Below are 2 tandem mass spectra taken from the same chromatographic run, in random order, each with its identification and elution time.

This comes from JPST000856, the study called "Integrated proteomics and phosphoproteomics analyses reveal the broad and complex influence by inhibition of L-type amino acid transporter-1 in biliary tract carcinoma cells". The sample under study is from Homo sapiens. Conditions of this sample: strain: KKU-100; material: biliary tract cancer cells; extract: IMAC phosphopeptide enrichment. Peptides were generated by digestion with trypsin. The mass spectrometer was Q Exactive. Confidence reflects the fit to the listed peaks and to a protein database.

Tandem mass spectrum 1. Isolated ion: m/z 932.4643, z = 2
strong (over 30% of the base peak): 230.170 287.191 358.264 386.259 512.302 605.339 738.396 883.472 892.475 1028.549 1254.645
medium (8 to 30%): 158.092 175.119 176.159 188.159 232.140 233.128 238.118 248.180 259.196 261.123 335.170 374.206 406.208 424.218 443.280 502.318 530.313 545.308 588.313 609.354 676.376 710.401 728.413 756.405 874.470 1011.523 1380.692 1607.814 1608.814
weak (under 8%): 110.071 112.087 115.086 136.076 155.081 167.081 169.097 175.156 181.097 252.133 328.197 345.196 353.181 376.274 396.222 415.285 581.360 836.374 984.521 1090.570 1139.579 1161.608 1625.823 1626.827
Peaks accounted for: 1028.549 -> y10 | 512.302 -> b4-98 | 230.170 -> intact tag | 287.191 -> b1 | 358.264 -> a2 | 738.396 -> b6-98 | 1254.645 -> y12 | 883.472 -> p-98^2 | 386.259 -> b2 | 892.475 -> b8-98 | 605.339 -> y5 | 443.280 -> b3 | 175.119 -> y1 | 261.123 -> int(PY) | 874.470 -> y8 | 609.354 -> b5-98 | 233.128 -> int(PY-28) | 676.376 -> y6 | 588.313 -> y5-17 | 259.196 -> a1 | 424.218 -> int(PGPTA) | 1380.692 -> y14-98 | 374.206 -> int(PYL) | 158.092 -> y1-17 | 232.140 -> y2 | 1011.523 -> y10-17 | 1161.608 -> b11-98 | 328.197 -> y3-17 | 155.081 -> int(PG) | 169.097 -> int(AP) | 112.087 -> Imm-R-17 | 1139.579 -> y11-18 | 836.374 -> b6 | 353.181 -> int(PGPT) | 136.076 -> Imm-Y | 252.133 -> int(PGP) | 1090.570 -> b10-98 | 415.285 -> a3
Match: (+229.16)-GVGS(+79.97)PEPGPTAPYLGR
Estimated probability: 99%
RT: 63.1 min

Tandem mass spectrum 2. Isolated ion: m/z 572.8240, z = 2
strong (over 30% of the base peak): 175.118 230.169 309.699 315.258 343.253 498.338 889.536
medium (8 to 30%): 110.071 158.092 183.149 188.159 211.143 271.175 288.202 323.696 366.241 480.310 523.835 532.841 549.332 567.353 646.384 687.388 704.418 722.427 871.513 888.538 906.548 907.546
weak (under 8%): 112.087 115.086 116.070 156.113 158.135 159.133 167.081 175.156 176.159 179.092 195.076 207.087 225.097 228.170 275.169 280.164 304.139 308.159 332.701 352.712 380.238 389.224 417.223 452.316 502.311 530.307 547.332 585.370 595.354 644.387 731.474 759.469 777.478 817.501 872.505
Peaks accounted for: 230.169 -> intact tag | 175.118 -> y1 | 498.338 -> y4 | 315.258 -> a1 | 343.253 -> b1 | 549.332 -> b3-98 | 110.071 -> Imm-H | 704.418 -> y6-98 | 523.835 -> p-98^2 | 323.696 -> b4-98^2 | 271.175 -> y2-17 | 183.149 -> int(PI-28) | 158.092 -> y1-17 | 480.310 -> b2 | 288.202 -> y2 | 211.143 -> int(PI) | 646.384 -> b4-98 | 380.238 -> b5-98^2 | 112.087 -> Imm-R-17 | 759.469 -> b5-98 | 452.316 -> a2 | 352.712 -> y6-98^2
Match: (+229.16)-IHS(+79.97)PIIR
Estimated probability: 99%
RT: 47.6 min